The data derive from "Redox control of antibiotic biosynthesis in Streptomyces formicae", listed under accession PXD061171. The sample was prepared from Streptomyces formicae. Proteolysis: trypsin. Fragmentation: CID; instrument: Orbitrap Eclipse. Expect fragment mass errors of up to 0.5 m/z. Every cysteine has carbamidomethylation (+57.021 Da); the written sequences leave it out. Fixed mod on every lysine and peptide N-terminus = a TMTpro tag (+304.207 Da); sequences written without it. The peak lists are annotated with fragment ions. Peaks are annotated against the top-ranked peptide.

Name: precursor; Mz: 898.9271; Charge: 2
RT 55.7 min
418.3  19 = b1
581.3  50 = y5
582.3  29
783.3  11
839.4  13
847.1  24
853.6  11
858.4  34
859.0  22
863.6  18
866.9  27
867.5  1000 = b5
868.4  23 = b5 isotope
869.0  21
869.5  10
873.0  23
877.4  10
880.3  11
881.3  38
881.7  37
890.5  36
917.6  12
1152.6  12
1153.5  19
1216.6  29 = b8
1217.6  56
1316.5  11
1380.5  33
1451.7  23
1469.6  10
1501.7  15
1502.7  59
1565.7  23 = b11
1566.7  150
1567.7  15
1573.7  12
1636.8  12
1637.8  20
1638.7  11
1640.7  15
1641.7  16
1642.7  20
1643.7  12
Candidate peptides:
- LTNAYM(+15.99)SDAYN(+0.98)GR (tentative)
- LTN(+0.98)AYM(+15.99)SDAYNGR (speculative)
These differ only in where the modification sits.
Measured neutral mass: 1795.840 Da